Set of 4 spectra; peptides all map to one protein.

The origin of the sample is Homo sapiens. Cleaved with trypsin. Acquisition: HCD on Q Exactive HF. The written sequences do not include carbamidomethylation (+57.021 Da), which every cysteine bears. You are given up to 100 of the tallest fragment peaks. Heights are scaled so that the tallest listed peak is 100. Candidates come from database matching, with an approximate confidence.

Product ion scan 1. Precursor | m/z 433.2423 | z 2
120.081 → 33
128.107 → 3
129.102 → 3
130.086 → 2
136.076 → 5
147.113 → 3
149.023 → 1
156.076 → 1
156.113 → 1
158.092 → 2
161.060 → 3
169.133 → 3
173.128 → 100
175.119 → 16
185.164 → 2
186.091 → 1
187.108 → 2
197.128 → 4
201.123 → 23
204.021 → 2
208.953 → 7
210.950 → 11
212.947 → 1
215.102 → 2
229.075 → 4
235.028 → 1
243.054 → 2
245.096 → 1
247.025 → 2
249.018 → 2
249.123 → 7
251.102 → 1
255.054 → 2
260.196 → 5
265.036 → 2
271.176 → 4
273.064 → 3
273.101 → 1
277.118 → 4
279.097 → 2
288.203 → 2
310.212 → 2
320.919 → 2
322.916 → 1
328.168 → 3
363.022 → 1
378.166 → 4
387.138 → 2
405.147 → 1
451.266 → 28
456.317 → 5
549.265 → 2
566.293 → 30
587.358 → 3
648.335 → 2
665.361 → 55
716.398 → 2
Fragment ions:
175.12 → y1 +R
288.20 → y2 +L
451.27 → y3 +Y
566.29 → y4 +D
665.36 → y5 +V
201.12 → b2 +SL
158.09 → y1-NH3
271.18 → y2-NH3
549.27 → y4-NH3
648.34 → y5-NH3
173.13 → a2
187.11 → VD-CO internal
215.10 → VD internal
251.10 → DY-CO internal
279.10 → DY internal
378.17 → VDY internal
136.08 → Y immonium
Proposed sequence: SLVDYLR
Conf.: firm, 99%
Alternatives: none found

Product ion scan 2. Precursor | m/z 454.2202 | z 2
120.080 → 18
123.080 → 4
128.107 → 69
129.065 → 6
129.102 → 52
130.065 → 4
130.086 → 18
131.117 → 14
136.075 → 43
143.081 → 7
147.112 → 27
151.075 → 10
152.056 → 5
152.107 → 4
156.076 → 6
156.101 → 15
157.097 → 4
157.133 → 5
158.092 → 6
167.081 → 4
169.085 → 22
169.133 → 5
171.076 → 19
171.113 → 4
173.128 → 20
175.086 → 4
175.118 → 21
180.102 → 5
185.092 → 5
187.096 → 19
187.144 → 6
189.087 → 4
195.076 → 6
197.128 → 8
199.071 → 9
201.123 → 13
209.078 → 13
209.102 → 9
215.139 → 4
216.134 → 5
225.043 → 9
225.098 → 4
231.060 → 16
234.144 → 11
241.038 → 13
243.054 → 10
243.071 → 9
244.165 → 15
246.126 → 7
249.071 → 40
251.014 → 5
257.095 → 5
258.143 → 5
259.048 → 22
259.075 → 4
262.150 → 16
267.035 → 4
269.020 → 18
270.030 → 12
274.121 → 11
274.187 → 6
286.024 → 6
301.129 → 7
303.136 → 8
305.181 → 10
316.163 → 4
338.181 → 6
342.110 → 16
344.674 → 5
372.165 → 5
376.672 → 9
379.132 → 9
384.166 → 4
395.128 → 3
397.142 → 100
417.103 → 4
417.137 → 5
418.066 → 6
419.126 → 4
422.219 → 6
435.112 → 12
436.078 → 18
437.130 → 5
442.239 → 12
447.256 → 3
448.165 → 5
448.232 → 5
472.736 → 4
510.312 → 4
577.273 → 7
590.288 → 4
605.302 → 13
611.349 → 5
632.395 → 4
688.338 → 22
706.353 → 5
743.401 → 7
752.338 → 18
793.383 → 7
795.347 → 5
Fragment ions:
147.11 → y1 +K
234.14 → y2 +S
305.18 → y3 +A
442.24 → y4 +H
605.30 → y5 +Y
752.34 → y6 +M(+15.99)
376.67 → y6²⁺
156.10 → b1 +(+42.01)-I
303.14 → b2 +M(+15.99)
129.10 → y1-H2O
130.09 → y1-NH3
216.13 → y2-H2O
688.34 → y6-CH4SO
344.67 → y6-CH4SO²⁺
372.17 → b6-H2O²⁺
128.11 → a1
422.22 → p-CH4SO²⁺
448.17 → M(+15.99)YH internal
136.08 → Y immonium
Proposed sequence: (+42.01)-IM(+15.99)YHASK
Conf.: good, 85%
Alternatives: none found

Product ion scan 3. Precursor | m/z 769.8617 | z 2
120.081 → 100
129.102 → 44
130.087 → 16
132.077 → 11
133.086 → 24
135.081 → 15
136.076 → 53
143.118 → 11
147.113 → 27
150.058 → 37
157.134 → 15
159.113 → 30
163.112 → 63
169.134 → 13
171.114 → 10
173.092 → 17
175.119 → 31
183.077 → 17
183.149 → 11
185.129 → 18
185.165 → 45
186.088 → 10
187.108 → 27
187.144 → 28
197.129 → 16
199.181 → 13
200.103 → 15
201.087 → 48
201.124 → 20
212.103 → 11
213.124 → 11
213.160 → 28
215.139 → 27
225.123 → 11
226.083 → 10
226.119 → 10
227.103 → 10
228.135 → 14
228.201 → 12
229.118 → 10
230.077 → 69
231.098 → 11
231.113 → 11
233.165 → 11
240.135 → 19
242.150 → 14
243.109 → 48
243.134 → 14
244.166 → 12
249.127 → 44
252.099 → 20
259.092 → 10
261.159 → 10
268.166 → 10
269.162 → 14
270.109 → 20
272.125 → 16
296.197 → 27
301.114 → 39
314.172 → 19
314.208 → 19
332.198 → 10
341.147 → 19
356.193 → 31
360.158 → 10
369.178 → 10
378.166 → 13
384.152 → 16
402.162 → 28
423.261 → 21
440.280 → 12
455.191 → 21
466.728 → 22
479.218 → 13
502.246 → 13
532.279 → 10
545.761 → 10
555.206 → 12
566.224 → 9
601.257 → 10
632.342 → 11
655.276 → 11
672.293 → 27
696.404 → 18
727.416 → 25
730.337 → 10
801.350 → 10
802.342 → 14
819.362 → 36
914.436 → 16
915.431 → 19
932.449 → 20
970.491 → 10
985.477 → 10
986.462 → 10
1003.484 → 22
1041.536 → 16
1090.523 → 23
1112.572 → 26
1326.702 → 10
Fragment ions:
150.06 → y1 +M
249.13 → y2 +V
230.08 → b2 +ND
301.11 → b3 +A
402.16 → b4 +T
601.26 → b6 +AQ
672.29 → b7 +A
819.36 → b8 +F
932.45 → b9 +L
1003.48 → b10 +A
384.15 → b4-H2O
455.19 → b5-H2O
801.35 → b8-H2O
802.34 → b8-NH3
914.44 → b9-H2O
985.48 → b10-H2O
986.46 → b10-NH3
272.13 → AEA internal
314.17 → LAE internal
332.20 → AFL internal
120.08 → F immonium
Proposed sequence: NDATAQAFLAEASVM
Conf.: firm, 99%
Alternatives: none found

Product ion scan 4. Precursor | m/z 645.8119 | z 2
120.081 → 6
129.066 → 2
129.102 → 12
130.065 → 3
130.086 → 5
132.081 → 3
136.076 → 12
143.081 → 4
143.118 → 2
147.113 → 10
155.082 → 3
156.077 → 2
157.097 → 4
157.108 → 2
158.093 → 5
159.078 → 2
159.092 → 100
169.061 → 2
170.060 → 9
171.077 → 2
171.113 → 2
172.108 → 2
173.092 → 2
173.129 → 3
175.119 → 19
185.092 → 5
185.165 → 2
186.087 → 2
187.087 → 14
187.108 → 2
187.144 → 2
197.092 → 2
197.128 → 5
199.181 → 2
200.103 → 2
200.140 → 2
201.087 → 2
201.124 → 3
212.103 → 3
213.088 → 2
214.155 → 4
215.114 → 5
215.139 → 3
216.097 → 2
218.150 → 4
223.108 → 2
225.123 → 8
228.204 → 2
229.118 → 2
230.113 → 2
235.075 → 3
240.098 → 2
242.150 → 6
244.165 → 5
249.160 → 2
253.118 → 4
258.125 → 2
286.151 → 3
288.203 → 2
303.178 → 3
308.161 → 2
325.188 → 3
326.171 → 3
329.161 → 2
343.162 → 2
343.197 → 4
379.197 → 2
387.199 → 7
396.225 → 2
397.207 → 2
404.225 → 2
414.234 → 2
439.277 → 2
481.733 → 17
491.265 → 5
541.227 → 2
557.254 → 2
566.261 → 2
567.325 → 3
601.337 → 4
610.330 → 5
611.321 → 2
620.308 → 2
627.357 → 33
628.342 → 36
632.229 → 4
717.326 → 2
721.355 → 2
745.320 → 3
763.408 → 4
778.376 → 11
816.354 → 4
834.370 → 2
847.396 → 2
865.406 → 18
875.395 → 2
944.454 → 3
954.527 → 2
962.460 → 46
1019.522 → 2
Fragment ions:
147.11 → y1 +K
218.15 → y2 +A
491.27 → y4 +CI
620.31 → y5 +E
721.36 → y6 +T
778.38 → y7 +G
865.41 → y8 +S
962.46 → y9 +P
481.73 → y9²⁺
143.08 → b2 +AA
329.16 → b3 +W
129.10 → y1-H2O
130.09 → y1-NH3
200.14 → y2-H2O
201.12 → y2-NH3
847.40 → y8-H2O
944.45 → y9-H2O
566.26 → y10-NH3²⁺
157.10 → PS-CO internal
159.08 → GT internal
185.09 → PS internal
258.13 → AW internal
343.16 → PSGT internal
159.09 → W immonium
Proposed sequence: AAWPSGTECIAK
Conf.: firm, 99%
Alternatives: none found

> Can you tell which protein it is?
Tyrosine-protein kinase CSK (CSK, P41240).

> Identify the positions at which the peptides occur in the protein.
AAWPSGTECIAK (6-17), IMYHASK (131-137), NDATAQAFLAEASVM (226-240), SLVDYLR (273-279).

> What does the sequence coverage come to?
Coverage by residue: 41 of 450 (9%).